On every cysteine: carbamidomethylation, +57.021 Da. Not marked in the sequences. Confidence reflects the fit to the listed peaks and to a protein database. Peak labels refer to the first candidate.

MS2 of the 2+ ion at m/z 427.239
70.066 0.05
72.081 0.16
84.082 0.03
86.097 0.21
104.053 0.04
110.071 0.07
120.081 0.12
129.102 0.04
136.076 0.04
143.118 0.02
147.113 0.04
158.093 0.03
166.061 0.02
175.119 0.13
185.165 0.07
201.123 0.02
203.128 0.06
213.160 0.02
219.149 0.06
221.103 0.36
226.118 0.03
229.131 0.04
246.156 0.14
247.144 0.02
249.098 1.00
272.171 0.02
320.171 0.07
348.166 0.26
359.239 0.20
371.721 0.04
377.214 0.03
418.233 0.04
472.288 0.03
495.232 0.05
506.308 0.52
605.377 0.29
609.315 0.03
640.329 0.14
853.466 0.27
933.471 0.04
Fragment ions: y1 +R (175.119), y2 +A (246.156), y3 +L (359.239), y4 +F (506.308), y5 +V (605.377), y6++ +H (371.721), b2 +[-17.0265]-QH (249.098), b3 +V (348.166), b4 +F (495.232), y1-NH3 (158.093), y2-NH3 (229.131), a2 (221.103), a3 (320.171), prec-H2O++ (418.233), prec (853.466), internal VF-CO (219.149), internal VF (247.144), immonium V (72.081), immonium L/I (86.097), immonium H (110.071), immonium F (120.081)
Likeliest peptide: [-17.0265]-QHVFLAR
Certainty: 0.99
Calculated mass: 852.4606 Da | Backbone bonds with an ion: 6 of 6 | Precursor neutral mass: 852.463 Da | Residues whose order the peaks leave open: none

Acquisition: The biological material was derived from Arabidopsis thaliana. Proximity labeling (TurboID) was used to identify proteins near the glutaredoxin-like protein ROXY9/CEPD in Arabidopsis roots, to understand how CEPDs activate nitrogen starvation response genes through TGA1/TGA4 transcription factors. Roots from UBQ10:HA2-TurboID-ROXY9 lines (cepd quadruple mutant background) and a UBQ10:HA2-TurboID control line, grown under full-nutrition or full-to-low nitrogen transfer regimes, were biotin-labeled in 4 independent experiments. Conditions of this sample: strain: Col-0; material: root; treatment: biotin 150 µM, 1 h; extract: streptavidin pull-down of biotinylated proteins. Cleavage enzyme: trypsin. The instrument was Q Exactive HF. Fragment peaks have been charge-reduced to 1+ wherever their charge could be determined.